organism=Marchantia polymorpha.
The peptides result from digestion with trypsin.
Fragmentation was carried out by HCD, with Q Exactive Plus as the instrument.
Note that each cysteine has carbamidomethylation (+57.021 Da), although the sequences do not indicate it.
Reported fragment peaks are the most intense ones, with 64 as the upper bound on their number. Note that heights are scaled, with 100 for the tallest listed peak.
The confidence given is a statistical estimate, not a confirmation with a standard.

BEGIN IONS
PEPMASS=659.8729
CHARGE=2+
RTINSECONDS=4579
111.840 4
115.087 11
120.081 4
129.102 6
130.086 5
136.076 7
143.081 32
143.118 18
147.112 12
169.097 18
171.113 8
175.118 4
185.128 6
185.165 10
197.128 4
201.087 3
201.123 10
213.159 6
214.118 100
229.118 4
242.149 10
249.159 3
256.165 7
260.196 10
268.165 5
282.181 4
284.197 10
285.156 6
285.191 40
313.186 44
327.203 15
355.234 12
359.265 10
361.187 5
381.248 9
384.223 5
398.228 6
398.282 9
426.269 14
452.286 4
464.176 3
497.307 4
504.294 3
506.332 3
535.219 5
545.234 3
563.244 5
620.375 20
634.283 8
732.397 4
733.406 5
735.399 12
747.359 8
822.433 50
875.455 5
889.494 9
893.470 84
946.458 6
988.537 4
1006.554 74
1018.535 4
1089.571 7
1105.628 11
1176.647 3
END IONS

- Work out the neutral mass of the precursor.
  It is 1317.731 Da, since (m/z − 1.00728) × 2 gives that value.

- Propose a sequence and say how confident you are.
  AAAVLASDGGFVIK (99%)

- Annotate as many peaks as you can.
  147.112: y_1, 260.196: y_2, 359.265: y_3, 506.332: y_4, 620.375: y_6, 735.399: y_7, 822.433: y_8, 893.470: y_9, 1006.554: y_10, 1105.628: y_11, 143.081: b_2, 214.118: b_3, 313.186: b_4, 426.269: b_5, 497.307: b_6, 129.102: y_1-H2O, 130.086: y_1-NH3, 875.455: y_9-H2O, 988.537: y_10-H2O, 115.087: a_2, 285.191: a_4, 143.118: int. AV-CO, 171.113: int. AV, 185.128: int. LA, 185.165: int. VL-CO, 213.159: int. VL, 242.149: int. AAV, 284.197: int. AVL, 355.234: int. AAVL, 361.187: int. GGFV, 120.081: imm. F

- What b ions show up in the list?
  b2, b3, b4, b5 and b6.